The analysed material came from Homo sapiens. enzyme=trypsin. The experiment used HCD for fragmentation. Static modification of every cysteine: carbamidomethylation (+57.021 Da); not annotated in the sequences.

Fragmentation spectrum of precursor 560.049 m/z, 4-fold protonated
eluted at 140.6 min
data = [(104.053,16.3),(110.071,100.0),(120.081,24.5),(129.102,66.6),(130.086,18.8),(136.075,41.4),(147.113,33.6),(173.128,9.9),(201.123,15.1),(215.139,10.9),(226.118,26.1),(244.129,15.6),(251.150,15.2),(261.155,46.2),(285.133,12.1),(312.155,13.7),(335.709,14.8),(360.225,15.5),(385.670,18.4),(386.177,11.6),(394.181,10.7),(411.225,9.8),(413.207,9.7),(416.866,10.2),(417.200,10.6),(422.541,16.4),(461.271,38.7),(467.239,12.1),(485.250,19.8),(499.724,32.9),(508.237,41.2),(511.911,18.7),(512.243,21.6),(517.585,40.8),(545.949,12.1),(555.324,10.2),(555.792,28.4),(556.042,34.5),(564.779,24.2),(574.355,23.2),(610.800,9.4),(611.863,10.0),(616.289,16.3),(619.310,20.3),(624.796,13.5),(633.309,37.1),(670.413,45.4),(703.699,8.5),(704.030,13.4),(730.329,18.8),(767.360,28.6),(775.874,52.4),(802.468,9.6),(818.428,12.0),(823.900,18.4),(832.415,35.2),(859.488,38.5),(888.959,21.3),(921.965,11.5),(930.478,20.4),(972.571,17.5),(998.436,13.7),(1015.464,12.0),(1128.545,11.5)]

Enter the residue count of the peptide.
Residue count: 19.

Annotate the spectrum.
immonium H 110.071, y(1)-H2O+ 129.102, y(1)-NH3+ 130.086, y(1)+ 147.113, internal TV-CO 173.128, internal TV 201.123, internal LT 215.139, y(2)-NH3+ 244.129, internal LH 251.150, y(2)+ 261.155, y(6)-NH3++ 335.709, y(3)+ 360.225, b(6)-NH3++ 385.670, b(6)++ 394.181, b(10)+++ 422.541, y(4)+ 461.271, b(8)-NH3++ 499.724, b(8)++ 508.237, b(13)+++ 517.585, y(10)++ 555.324, p-NH3++++ 555.792, p-NH3++++ iso1 556.042, b(9)++ 564.779, y(5)+ 574.355, y(11)++ 611.863, b(10)-NH3++ 624.796, b(10)++ 633.309, y(6)-NH3+ 670.413, y(18)+++ 703.699, y(18)+++ iso1 704.030, b(13)-NH3++ 767.360, b(13)++ 775.874, y(7)+ 802.468, b(14)-NH3++ 823.900, b(14)++ 832.415, y(8)+ 859.488, b(15)++ 888.959, b(16)-H2O++ 930.478, y(9)+ 972.571, b(8)-NH3+ 998.436, b(8)+ 1015.464, b(9)+ 1128.545

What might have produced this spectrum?
1) KEREEDIDLHLGDILTVNK 99%